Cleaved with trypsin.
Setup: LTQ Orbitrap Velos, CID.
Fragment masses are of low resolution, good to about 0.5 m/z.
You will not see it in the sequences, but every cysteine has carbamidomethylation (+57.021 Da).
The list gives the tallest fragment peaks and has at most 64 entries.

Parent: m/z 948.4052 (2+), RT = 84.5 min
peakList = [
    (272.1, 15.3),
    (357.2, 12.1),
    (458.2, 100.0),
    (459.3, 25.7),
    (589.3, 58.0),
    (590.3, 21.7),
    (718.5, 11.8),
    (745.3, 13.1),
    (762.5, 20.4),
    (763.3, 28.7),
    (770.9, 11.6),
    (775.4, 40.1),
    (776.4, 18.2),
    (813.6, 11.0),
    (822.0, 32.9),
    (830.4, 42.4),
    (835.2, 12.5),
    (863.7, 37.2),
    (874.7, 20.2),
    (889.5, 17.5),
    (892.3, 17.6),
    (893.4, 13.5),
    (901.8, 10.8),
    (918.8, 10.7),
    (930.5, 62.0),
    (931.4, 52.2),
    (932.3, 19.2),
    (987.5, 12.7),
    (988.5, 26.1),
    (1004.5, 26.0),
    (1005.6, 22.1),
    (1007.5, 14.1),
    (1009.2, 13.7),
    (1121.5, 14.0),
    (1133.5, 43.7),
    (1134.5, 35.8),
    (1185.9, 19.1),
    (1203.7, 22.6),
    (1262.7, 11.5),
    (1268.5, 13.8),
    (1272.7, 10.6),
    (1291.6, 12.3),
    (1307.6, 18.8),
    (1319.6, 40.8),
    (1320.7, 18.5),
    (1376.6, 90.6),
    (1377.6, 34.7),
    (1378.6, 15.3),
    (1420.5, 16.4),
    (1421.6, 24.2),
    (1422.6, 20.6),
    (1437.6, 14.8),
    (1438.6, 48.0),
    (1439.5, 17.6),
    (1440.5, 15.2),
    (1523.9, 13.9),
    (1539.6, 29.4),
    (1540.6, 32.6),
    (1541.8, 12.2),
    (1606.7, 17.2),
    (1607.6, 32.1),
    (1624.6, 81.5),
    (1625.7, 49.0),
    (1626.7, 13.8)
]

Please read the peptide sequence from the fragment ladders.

The precursor at m/z 948.4052, charge 2+, has a neutral mass of 1894.796 Da.

From a start of water plus a proton (19.018), the y ions read from the C-terminal end:
y2 272.1: +253.1 = possibly P + R
y3 458.2: +186.1 = W
y4 589.3: +131.1 = M
y5 775.4: +186.1 = W
y6 889.5: +114.1 = N
y7 1004.5: +115.0 = D
y8 1133.5: +129.0 = E
y9 1262.7: +129.2 = E
y10 1319.6: +56.9 = G
y11 1376.6: +57.0 = G
y12 1539.6: +163.0 = Y
Interval from the last y ion to the full peptide (MH+): 356.2 = a gap (residues unknown)

b series, reading in from the N-terminus, initial value a proton (1.007):
b(n) 357.2: +356.2 = a gap (residues unknown)
b(n) 763.3: +406.1 = a gap (residues unknown)
b(n) 892.3: +129.0 = E
b(n) 1007.5: +115.2 = D
b(n) 1121.5: +114.0 = N
b(n) 1307.6: +186.1 = W
b(n) 1438.6: +131.0 = M
b(n) 1624.6: +186.0 = W
MH+ minus water minus the last b ion: 253.2 = possibly P + R

The steps fix {356.2}YGGEEDNWMW{253.1}, where a mass stands for residues that they leave open.

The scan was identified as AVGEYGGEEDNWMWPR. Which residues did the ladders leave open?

AVGE accounts for the 356.2 gap (calc. 356.170).
PR accounts for the 253.1 gap (calc. 253.154).
Its calculated mass is 1894.794 Da, and the precursor gives 1894.796.

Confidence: very strong, 99%
Ions assigned: 272.1: y2 | 357.2: b4 | 458.2: y3 | 459.3: y3 iso1 | 589.3: y4 | 590.3: y4 iso1 | 745.3: b8-18 | 763.3: b8 | 775.4: y5 | 776.4: y5 iso1 | 863.7: y14^2 | 889.5: y6 | 892.3: b9 | 987.5: y7-17 | 1004.5: y7 | 1007.5: b10 | 1121.5: b11 | 1133.5: y8 | 1134.5: y8 iso1 | 1262.7: y9 | 1307.6: b12 | 1319.6: y10 | 1320.7: y10 iso1 | 1376.6: y11 | 1377.6: y11 iso1 | 1420.5: b13-18 | 1421.6: b13-17 | 1422.6: b13-17 iso1 | 1438.6: b13 | 1439.5: b13 iso1 | 1539.6: y12 | 1540.6: y12 iso1 | 1606.7: b14-18 | 1607.6: b14-17 | 1624.6: b14 | 1625.7: b14 iso1